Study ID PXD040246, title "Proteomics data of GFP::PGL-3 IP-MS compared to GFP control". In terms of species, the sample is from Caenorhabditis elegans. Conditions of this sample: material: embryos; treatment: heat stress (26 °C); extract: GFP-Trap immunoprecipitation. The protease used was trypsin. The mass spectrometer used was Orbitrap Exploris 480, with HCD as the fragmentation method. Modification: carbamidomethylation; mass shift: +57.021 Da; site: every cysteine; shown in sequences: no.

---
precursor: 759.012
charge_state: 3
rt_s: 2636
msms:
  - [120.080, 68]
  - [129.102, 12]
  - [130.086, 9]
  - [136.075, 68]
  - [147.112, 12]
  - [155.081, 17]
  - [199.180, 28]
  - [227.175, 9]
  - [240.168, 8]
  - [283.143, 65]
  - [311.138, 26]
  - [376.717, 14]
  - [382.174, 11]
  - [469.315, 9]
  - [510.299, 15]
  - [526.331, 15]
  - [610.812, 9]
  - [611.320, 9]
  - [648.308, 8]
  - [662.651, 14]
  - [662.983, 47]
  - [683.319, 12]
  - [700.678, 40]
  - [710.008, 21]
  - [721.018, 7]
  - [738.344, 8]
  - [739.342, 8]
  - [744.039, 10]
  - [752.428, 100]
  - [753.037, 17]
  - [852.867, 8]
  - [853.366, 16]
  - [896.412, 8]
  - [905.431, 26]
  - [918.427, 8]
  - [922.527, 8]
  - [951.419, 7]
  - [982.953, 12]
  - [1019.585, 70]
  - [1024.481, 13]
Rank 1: YFAYDCDSSFPGIPEGPPKK - 0.90
Modified residues: only the fixed ones
Elemental formula: C105H147N23O32S
Bonds covered: 8 of 19
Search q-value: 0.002
Protein match: Laminin subunit beta-1 (lam-1, O44565)
Protein positions: 169-188
Taxon: Caenorhabditis elegans
Order not shown by the fragments: Y1-F2, Y4-F10, G12-I13, P14-E15, P17-K19
Marked peaks:
147.112: y(1)
469.315: y(4)
526.331: y(5)
752.428: y(7)
376.717: y(7)^2
922.527: y(9)
1019.585: y(10)
510.299: y(10)^2
982.953: y(18)^2
311.138: b(2)
382.174: b(3)
129.102: y(1)-H2O
130.086: y(1)-NH3
283.143: a(2)
155.081: internal PG
120.080: imm F
136.075: imm Y